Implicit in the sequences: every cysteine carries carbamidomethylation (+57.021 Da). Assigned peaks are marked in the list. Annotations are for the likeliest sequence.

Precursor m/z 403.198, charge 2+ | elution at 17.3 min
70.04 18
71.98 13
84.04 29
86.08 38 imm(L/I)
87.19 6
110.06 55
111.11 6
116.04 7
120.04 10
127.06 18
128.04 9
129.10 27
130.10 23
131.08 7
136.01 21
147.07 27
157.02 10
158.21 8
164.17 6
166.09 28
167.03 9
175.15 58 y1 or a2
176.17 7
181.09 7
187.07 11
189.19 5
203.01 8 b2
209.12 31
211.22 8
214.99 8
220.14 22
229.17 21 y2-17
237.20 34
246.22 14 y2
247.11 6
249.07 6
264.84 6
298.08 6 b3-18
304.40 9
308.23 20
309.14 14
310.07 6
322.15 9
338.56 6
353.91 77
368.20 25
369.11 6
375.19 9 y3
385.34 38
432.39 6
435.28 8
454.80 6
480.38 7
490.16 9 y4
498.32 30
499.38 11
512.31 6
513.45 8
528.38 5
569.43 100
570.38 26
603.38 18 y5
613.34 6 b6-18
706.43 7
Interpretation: AMLDEAR
Match confidence: 0.98
Also possible: none
Calculated monoisotopic mass: 804.3800 Da
Share of listed intensity explained: 17%
Order not shown by the fragments: A1-M2, A6-R7

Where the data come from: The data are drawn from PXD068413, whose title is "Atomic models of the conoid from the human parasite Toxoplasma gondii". Organism of origin: Toxoplasma gondii. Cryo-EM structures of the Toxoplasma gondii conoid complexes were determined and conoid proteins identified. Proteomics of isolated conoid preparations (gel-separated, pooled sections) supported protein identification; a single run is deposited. Enzyme: trypsin. Acquisition instrument: Orbitrap Eclipse. Fragment m/z values are accurate only to about 0.5.